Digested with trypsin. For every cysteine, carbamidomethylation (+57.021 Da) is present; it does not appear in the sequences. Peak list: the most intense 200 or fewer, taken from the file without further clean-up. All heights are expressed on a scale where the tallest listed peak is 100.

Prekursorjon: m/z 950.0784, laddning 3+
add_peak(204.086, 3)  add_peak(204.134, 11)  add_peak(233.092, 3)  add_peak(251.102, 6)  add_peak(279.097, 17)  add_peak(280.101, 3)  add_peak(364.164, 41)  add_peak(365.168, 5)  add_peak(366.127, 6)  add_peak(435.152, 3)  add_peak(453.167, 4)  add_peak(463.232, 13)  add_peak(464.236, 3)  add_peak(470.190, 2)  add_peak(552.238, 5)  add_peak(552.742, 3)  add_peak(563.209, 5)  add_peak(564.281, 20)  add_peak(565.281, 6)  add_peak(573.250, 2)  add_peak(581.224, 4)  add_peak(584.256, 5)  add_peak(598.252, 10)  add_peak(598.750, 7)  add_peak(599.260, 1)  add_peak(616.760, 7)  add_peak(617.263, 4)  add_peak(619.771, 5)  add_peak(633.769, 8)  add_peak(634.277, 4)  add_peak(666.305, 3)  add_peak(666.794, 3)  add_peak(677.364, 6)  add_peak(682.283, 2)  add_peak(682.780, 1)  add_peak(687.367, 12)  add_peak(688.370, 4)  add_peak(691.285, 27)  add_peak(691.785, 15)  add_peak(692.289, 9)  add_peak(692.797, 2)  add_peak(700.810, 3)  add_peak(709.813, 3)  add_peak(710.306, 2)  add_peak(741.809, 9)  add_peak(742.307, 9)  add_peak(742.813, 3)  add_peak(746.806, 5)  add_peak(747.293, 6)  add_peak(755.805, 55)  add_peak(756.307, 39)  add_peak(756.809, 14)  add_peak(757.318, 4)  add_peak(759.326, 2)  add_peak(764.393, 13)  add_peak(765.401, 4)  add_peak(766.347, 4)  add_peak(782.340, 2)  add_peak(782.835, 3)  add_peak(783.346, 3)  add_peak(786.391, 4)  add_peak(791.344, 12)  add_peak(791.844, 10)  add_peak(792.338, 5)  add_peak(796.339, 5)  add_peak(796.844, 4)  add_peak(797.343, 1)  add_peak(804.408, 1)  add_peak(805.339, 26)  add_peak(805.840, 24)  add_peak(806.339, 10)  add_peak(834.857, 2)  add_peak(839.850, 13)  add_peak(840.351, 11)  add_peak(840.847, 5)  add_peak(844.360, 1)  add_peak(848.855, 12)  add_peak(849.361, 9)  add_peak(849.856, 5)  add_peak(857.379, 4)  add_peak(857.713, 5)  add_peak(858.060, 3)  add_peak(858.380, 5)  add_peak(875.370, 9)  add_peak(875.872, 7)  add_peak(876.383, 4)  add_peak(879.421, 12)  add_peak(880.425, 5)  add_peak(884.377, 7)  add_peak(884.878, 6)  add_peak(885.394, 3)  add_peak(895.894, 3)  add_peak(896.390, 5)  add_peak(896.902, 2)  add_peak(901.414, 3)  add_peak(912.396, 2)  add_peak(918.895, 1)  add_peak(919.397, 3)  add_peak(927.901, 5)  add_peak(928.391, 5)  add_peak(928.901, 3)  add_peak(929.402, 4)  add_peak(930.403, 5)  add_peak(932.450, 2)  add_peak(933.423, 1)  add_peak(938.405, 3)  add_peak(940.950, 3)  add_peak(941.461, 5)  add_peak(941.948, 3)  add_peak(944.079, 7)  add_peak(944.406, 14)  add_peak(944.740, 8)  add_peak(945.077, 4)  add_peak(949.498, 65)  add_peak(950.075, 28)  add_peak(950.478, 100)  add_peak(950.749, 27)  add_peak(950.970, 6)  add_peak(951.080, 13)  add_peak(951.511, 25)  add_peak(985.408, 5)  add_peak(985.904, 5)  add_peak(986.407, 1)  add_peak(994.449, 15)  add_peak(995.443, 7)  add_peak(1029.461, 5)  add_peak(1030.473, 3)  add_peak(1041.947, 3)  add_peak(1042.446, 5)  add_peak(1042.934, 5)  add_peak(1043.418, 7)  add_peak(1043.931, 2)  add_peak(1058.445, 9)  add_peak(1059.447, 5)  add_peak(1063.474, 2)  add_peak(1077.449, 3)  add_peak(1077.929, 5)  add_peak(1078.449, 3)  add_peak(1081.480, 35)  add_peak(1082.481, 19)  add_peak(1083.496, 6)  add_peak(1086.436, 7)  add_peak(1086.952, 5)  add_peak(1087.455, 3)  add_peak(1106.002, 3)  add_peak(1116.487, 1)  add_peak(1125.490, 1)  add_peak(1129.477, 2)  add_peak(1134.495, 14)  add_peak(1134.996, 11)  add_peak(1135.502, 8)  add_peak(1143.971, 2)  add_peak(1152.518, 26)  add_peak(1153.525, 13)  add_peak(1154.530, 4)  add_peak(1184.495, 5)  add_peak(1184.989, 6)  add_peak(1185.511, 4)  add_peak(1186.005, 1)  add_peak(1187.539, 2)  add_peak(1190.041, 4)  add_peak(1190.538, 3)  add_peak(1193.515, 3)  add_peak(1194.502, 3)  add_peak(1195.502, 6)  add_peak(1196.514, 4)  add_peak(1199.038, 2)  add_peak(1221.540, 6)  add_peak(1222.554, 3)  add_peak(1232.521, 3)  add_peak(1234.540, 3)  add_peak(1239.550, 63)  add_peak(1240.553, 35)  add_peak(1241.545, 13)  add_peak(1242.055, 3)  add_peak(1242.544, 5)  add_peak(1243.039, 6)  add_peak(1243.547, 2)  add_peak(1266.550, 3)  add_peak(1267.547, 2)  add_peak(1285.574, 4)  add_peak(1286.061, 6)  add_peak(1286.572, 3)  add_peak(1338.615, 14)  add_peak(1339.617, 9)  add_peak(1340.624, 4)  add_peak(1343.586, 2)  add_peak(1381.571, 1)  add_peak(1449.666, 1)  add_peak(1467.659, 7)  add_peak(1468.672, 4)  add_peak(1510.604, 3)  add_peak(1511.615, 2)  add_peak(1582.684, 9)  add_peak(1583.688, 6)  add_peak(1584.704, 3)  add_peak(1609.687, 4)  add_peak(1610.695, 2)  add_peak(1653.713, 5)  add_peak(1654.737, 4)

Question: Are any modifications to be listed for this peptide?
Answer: No modifications to list.

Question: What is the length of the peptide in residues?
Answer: The peptide has 26 residues.

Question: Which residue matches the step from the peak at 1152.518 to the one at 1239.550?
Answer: Spacing 87.032 -> serine (S), residue mass 87.032.

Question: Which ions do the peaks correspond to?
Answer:
ion	m/z
y_2+ +GK	204.134
y_3+ +C	364.164
y_4+ +V	463.232
y_5+ +T	564.281
y_6+ +I	677.364
y_7+ +S	764.393
y_8+ +D	879.421
y_9+ +D	994.449
y_10+ +S	1081.480
y_11+ +A	1152.518
y_12+ +S	1239.550
y_13+ +V	1338.615
y_14+ +E	1467.659
y_15+ +D	1582.684
y_16+ +A	1653.713
y_17++ +H	895.894
y_19++ +YE	1041.947
y_20++ +K	1106.002
y_21++ +G	1134.495
y_24++ +SSQ	1285.574
y_24+++	857.379
b_2+ +YD	279.097
b_3+ +S	366.127
b_4+ +S	453.167
b_5+ +Q	581.224
b_9+	1058.445
b_10+ +H	1195.502
b_10++	598.252
b_11+ +A	1266.550
b_11++	633.769
b_12+ +D	1381.571
b_12++	691.285
b_13+ +E	1510.604
b_13++	755.805
b_14+ +V	1609.687
b_14++	805.339
b_15++ +S	848.855
b_16++ +A	884.377
b_17++ +S	927.901
b_18++ +D	985.408
b_20++ +DS	1086.436
b_22++ +IT	1193.515
y_10-H2O+	1063.474
y_12-H2O+	1221.540
y_14-H2O+	1449.666
y_15-H2O++	782.835
y_21-H2O++	1125.490
b_4-H2O+	435.152
b_5-H2O+	563.209
b_12-H2O++	682.283
b_13-H2O++	746.806
b_13-NH3++	747.293
b_14-H2O++	796.339
b_15-H2O++	839.850
b_16-H2O++	875.370
b_17-H2O++	918.895
b_20-NH3++	1077.929
b_22-H2O++	1184.495
a_2+	251.102
precursor-H2O+++	944.079
precursor+++	950.075
b_2+ isotope	280.101
y_3+ isotope	365.168
y_4+ isotope	464.236
y_5+ isotope	565.281
b_10++ isotope	598.750
b_11++ isotope	634.277
b_12-H2O++ isotope	682.780
b_12++ isotope	691.785
b_12++ 2nd isotope	692.289
b_13++ isotope	756.307
b_13++ 2nd isotope	756.809
y_7+ isotope	765.401
b_14-H2O++ isotope	796.844
b_14-H2O++ 2nd isotope	797.343
b_14++ isotope	805.840
b_14++ 2nd isotope	806.339
b_15-H2O++ isotope	840.351
b_15-H2O++ 2nd isotope	840.847
b_15++ isotope	849.361
b_15++ 2nd isotope	849.856
y_24+++ isotope	857.713
b_16-H2O++ isotope	875.872
y_8+ isotope	880.425
b_16++ isotope	884.878
y_17++ isotope	896.390
b_17-H2O++ isotope	919.397
precursor-H2O+++ isotope	944.406
precursor-H2O+++ 2nd isotope	944.740
precursor-H2O+++ 3rd isotope	945.077
b_18++ isotope	985.904
b_18++ 2nd isotope	986.407
y_9+ isotope	995.443
y_19++ isotope	1042.446
b_9+ isotope	1059.447
y_10+ isotope	1082.481
y_21++ isotope	1134.996
y_21++ 2nd isotope	1135.502
y_11+ isotope	1153.525
y_11+ 2nd isotope	1154.530
b_22-H2O++ isotope	1184.989
b_10+ isotope	1196.514
y_12+ isotope	1240.553
y_12+ 2nd isotope	1241.545
y_12+ 3rd isotope	1242.544
b_11+ isotope	1267.547
y_13+ isotope	1339.617
y_13+ 2nd isotope	1340.624
y_14+ isotope	1468.672
b_13+ isotope	1511.615
y_15+ isotope	1583.688
y_15+ 2nd isotope	1584.704
b_14+ isotope	1610.695

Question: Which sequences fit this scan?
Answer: YDSSQGKYEHADEVSASDDSITVCGK
How sure: 0.99